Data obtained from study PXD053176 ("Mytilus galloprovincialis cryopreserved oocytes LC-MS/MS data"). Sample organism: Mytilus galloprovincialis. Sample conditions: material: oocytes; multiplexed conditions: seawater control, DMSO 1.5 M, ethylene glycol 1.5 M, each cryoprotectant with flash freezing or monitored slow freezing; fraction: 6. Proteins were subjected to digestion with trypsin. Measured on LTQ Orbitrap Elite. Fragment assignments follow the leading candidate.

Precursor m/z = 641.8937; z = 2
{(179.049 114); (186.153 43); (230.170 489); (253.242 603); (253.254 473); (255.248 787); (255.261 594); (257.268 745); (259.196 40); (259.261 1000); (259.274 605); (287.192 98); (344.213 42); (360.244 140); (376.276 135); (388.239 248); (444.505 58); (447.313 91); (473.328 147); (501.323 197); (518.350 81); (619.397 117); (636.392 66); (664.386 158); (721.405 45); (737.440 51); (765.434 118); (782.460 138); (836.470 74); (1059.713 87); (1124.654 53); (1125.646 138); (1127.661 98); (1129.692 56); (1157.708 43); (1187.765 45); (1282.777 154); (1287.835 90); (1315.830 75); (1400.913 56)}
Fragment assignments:
* 376.28 = y1 +K(+229.16)
* 447.31 = y2 +A
* 518.35 = y3 +A
* 619.40 = y4 +T
* 782.46 = y5 +Y
* 287.19 = b1 +(+229.16)-G
* 388.24 = b2 +T
* 501.32 = b3 +I
* 664.39 = b4 +Y
* 765.43 = b5 +T
* 836.47 = b6 +A
* 259.20 = a1
* 360.24 = a2
* 473.33 = a3
* 636.39 = a4
* 737.44 = a5
* 1282.78 = prec
* 230.17 = cleaved tag
Candidate peptides:
1. (+229.16)-GTIYTAAK(+229.16) [0.99]
Precursor mass error: +2.3 ppm | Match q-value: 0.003 | Organism: Mytilus galloprovincialis | Termini: one end was not made by the enzyme | Order not fixed by the main ion series: none